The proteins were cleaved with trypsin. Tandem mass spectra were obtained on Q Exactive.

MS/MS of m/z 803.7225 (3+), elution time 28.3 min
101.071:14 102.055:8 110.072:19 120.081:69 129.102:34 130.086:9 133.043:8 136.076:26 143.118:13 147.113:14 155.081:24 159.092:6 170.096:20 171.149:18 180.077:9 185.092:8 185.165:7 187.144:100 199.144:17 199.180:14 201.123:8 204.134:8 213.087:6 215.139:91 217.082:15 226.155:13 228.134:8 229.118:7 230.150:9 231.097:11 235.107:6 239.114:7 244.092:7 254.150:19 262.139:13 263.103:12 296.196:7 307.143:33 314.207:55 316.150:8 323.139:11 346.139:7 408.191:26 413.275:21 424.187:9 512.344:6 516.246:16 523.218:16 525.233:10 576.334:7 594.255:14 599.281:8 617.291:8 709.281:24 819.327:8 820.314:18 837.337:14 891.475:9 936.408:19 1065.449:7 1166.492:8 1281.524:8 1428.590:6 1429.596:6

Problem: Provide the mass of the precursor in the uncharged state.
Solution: 2408.146 Da = 3 × (m/z − 1.00728).

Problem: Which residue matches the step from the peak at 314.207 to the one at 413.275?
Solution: It works out to 99.068, which fits valine (V) (residue mass 99.068).

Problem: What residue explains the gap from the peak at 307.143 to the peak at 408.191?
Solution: They sit 101.048 apart, and that matches threonine (T) (residue mass 101.048).

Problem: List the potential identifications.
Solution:
* TIVVVDTPGVFDTEVQDADTC(cam)K, high

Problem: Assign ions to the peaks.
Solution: {"101.071": "imm Q", "102.055": "imm E", "120.081": "imm F", "129.102": "y1-H2O", "130.086": "y1-NH3", "133.043": "imm C(cam)", "147.113": "y1", "155.081": "internal PG", "171.149": "internal VV-CO", "187.144": "a2", "199.144": "internal VV", "201.123": "internal EV-CO", "213.087": "internal TE-H2O", "215.139": "b2", "217.082": "internal DT", "228.134": "internal VQ", "229.118": "internal EV", "231.097": "internal TE", "235.107": "internal FD-CO", "244.092": "internal QD", "254.150": "internal PGV", "263.103": "internal FD", "296.196": "b3-H2O", "307.143": "y2", "314.207": "b3", "316.150": "internal VDT", "346.139": "y6-H2O^2+", "408.191": "y3", "413.275": "b4", "512.344": "b5", "516.246": "internal PGVFD", "523.218": "y4", "594.255": "y5", "617.291": "internal PGVFDT", "709.281": "y6", "819.327": "y7-H2O", "820.314": "y7-NH3", "837.337": "y7", "936.408": "y8", "1065.449": "y9", "1166.492": "y10", "1281.524": "y11", "1428.590": "y12", "1429.596": "y12 M+1"}

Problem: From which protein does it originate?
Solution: AIG1-type G domain-containing protein (F7BTI3), residues 82 to 103; the same sequence is also encoded elsewhere (other genes: 1).

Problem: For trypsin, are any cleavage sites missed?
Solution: There are none.

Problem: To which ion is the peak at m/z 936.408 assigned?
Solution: The peak at m/z 936.408 is the ion y8, which here means the last 8 residues (VQDADTCK), charge 1+.